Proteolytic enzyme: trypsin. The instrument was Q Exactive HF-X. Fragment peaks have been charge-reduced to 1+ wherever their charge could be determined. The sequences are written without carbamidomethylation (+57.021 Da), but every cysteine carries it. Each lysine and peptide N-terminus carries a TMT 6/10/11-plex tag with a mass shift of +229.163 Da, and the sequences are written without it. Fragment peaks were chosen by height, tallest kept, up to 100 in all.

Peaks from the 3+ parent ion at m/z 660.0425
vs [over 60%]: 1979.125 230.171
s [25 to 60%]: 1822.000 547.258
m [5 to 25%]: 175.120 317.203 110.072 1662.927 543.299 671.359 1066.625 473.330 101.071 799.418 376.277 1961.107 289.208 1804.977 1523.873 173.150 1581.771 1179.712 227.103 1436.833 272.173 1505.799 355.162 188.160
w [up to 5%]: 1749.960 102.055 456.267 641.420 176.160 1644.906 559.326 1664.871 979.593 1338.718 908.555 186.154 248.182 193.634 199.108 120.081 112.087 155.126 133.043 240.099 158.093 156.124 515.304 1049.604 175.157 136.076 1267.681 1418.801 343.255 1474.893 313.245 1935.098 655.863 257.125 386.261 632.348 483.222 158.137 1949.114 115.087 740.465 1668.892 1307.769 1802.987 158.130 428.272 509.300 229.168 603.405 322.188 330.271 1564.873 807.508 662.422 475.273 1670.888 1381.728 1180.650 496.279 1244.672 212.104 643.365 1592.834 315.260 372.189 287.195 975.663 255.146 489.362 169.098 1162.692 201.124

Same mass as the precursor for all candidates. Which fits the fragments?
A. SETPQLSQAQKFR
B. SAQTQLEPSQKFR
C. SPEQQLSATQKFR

C, SPEQQLSATQKFR. Compare the matched b and y ions: 4 for A, 4 for B and 13 for C.

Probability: 99%
Fragment annotation:
101.071 imm. Q
102.055 imm. E
112.087 imm. R-NH3
120.081 imm. F
158.093 y1-NH3+
175.120 y1+
230.171 cleaved tag
289.208 a1+
317.203 b1+
322.188 y2+
355.162 internal PEQ
386.261 a2+
483.222 internal PEQQ
515.304 a3+
543.299 b3+
643.365 a4+
662.422 y3-NH3+
671.359 b4+
799.418 b5+
807.508 y4+
908.555 y5+
979.593 y6+
1049.604 y7-NH3+
1066.625 y7+
1162.692 y8-NH3+
1179.712 y8+
1307.769 y9+
1418.801 y10-NH3+
1564.873 y11+
1644.906 y12-NH3+